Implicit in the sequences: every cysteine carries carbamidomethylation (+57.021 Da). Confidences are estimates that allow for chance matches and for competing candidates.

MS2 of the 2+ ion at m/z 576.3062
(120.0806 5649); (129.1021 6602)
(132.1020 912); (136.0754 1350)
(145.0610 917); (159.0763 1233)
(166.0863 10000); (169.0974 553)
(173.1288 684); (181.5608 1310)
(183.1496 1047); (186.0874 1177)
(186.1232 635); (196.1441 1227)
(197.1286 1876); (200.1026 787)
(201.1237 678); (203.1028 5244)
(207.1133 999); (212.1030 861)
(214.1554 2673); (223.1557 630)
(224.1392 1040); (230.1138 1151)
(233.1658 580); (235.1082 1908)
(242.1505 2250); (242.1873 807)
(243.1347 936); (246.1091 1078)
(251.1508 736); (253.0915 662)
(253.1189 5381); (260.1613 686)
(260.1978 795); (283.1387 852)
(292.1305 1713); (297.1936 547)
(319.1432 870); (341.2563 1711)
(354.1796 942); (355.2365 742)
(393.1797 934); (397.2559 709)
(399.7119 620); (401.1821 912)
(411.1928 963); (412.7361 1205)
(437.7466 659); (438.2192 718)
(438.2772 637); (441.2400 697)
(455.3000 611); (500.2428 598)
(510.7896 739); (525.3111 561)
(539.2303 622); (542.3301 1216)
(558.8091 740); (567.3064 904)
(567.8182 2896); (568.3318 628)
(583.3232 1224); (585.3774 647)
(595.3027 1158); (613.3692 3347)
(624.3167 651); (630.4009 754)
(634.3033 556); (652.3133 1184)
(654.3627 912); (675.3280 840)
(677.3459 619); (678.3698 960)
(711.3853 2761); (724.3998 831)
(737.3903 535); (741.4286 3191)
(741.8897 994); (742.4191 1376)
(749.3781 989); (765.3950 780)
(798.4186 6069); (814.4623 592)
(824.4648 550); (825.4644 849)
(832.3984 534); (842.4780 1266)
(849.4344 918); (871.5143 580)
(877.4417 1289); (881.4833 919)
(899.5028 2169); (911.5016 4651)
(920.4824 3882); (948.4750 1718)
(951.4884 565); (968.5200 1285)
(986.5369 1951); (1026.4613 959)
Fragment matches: y1 +F (166.0863) | y2 +S (253.1189) | y4 +TG (411.1928) | b2 +KI (242.1873) | b3 +V (341.2563) | b4 +N (455.3000) | b5 +S (542.3301) | b6 +A (613.3692) | b7 +Q (741.4286) | b8 +T (842.4780) | b9 +G (899.5028) | b10 +S (986.5369) | y2-18 (235.1082) | y3-18 (292.1305) | y4-18 (393.1797) | b4-17 (438.2772) | b5-17 (525.3111) | b7-17 (724.3998) | b8-18 (824.4648) | b8-18^2 (412.7361) | b9-18 (881.4833) | b10-18 (968.5200) | a6 (585.3774) | parent-18^2 (567.3064) | int TGS (246.1091) | int NSAQ (401.1821) | F immonium (120.0806)
What it could be:
1. KIVNSAQTGSF: 99%
Modified residues: none
Formula: C50H82N14O17
Theoretical neutral mass: 1150.5982 Da
Mass error: -0.3 ppm
Explained intensity: 36%
Bonds covered: 9 of 10
Protein match: ATP synthase F(0) complex subunit g, mitochondrial (ATP5MG, O75964)
Location: 55-65
Organism: Homo sapiens
Specificity: one end was not made by the enzyme
Order not shown by the fragments: K1-I2

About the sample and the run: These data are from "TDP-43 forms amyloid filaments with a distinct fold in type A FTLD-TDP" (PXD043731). Sample: Homo sapiens. The protease used was chymotrypsin. Recorded with HCD fragmentation (instrument: Orbitrap Eclipse).